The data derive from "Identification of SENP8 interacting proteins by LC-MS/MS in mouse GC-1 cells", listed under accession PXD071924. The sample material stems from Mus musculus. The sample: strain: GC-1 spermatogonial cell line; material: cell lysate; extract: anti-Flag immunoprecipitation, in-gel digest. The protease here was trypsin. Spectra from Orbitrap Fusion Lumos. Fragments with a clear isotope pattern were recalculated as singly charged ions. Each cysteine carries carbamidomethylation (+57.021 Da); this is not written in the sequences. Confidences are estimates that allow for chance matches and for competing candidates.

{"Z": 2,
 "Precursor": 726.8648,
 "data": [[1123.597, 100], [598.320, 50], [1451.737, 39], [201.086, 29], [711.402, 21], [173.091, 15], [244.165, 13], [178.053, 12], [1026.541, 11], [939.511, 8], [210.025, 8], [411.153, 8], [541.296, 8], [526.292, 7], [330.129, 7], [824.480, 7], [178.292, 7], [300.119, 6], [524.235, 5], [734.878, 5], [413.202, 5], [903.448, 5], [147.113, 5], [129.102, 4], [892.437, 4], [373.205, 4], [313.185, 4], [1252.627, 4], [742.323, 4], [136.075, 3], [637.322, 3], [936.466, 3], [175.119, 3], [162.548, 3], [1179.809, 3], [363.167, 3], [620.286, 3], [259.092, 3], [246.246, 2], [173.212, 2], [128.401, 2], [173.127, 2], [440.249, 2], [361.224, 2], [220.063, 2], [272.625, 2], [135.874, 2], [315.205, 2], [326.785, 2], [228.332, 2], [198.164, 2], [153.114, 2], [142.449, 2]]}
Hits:
- AEEPSDLIGPEAPK 99%
Calculated mass: 1451.7144 Da | Mass error: +0.5 ppm | Protein match: NF-kappa-B-activating protein (Nkap, Q9D0F4) | Position in protein: 284-297 | Protein's organism: Mus musculus
Assigned peaks: y1 = 147.113, y2 = 244.165, y3 = 315.205, y5 = 541.296, y6 = 598.320, y7 = 711.402, y8 = 824.480, y9 = 939.511, y10 = 1026.541, y11 = 1123.597, y12 = 1252.627, b2 = 201.086, b3 = 330.129, b7 = 742.323, y1-H2O = 129.102, a2 = 173.091, internal EE = 259.092, internal PSD = 300.119, internal PSDL = 413.202